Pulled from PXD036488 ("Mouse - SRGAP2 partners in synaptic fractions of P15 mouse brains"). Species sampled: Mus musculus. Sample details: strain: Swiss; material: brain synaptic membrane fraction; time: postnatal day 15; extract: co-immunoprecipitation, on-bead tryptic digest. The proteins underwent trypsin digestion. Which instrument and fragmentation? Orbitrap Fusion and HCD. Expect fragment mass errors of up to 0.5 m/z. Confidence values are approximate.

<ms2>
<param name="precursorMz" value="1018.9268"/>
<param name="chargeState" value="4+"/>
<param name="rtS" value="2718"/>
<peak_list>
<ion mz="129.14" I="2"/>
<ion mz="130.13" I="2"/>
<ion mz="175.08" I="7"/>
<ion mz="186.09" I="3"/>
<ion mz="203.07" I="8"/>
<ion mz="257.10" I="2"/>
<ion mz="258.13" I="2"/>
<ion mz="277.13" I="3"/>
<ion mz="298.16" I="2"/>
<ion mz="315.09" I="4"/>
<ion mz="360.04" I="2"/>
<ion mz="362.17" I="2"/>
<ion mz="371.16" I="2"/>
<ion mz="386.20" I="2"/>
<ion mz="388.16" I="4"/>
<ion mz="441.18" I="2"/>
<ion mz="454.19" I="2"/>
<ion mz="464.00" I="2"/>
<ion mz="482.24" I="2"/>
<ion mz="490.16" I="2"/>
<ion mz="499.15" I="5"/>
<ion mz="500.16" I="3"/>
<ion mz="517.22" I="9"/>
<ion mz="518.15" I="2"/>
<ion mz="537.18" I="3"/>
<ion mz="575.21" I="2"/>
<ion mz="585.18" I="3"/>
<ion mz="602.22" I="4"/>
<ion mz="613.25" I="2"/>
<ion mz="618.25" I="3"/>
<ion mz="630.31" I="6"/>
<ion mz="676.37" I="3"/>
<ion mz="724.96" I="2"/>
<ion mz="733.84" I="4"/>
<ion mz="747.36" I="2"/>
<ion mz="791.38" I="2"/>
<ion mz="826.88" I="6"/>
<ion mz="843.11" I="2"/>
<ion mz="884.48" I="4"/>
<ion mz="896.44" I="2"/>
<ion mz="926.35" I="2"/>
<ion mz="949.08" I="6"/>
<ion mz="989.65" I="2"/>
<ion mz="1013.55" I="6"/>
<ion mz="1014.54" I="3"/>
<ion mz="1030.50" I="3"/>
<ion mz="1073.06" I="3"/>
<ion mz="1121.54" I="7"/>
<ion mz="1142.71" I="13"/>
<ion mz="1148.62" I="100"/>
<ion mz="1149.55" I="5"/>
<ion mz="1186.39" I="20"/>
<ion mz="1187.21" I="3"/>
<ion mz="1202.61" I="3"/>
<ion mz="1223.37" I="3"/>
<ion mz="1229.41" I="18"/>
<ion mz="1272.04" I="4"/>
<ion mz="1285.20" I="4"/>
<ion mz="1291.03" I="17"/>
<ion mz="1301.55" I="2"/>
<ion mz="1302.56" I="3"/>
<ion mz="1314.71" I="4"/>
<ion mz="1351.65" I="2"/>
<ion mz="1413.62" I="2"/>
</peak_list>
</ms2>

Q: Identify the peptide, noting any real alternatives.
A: MAGQEIPEEGREVEEFSEEEDADDSDDSEAEKQSQK
Reliability: very strong

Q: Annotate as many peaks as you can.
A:
362.17	y3 +SQK
490.16	y4 +Q
618.25	y5 +K
747.36	y6 +E
1351.65	y12
733.84	y13 2+ +D
826.88	y15 2+ +AD
884.48	y16 2+ +D
949.08	y17 2+ +E
1013.55	y18 2+ +E
1121.54	y20 2+ +SE
1148.62	y30 3+
1229.41	y32 3+ +EI
1291.03	y34 3+ +GQ
203.07	b2 +MA
388.16	b4 +GQ
517.22	b5 +E
630.31	b6 +I
129.14	y1-H2O
258.13	y2-NH3
1142.71	y30-H2O 3+
499.15	b5-H2O
613.25	b6-NH3
175.08	a2
518.15	b5 M+1

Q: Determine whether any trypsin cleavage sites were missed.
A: 2, on the C-terminal side of R11 and K32.

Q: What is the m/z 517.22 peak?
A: m/z 517.22 is due to b5, that is, the first 5 residues (MAGQE), charge 1+.

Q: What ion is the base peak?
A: For m/z 1148.62, the assignment is y30 3+: the last 30 residues (PEEGREVEEFSEEEDADDSDDSEAEKQSQK), charge 3+.